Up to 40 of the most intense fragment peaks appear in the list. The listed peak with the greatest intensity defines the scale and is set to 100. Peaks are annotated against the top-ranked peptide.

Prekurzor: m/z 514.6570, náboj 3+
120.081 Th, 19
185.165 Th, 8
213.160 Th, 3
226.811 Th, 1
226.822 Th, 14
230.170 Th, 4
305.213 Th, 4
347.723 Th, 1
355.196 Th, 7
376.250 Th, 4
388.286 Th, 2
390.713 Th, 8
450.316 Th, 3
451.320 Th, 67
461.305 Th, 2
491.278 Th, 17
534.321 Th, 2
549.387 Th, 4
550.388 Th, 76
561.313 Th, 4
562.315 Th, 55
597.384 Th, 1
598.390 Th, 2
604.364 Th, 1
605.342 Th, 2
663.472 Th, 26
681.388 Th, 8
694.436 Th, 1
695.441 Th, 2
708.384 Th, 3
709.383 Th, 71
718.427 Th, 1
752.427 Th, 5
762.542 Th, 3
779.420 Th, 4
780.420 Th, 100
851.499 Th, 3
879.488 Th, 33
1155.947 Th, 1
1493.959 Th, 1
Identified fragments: Imm-F at 120.081, VI-CO internal at 185.165, VI internal at 213.160, intact tag at 305.213, b1 at 376.250, y1 at 451.320, b2 at 491.278, a3 at 534.321, y2 at 550.388, b3 at 562.315, y3 at 663.472, a4 at 681.388, b4 at 709.383, a5 at 752.427, y4 at 762.542, b5 at 780.420, a6 at 851.499, b6 at 879.488
Best match: (+304.21)-ADAFAVIVK(+304.21) [99%]
Molecular formula: C60[13C]14H122N12[15N]4O18; Calculated mass: 1540.9474 Da; Precursor mass error: +1.1 ppm; Share of listed intensity explained: 88%; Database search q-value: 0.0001; Neutral mass: 1540.949 Da; Order not fixed by the main ion series: none

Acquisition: Proteolysis was carried out with trypsin. Recorded on Orbitrap Fusion Lumos.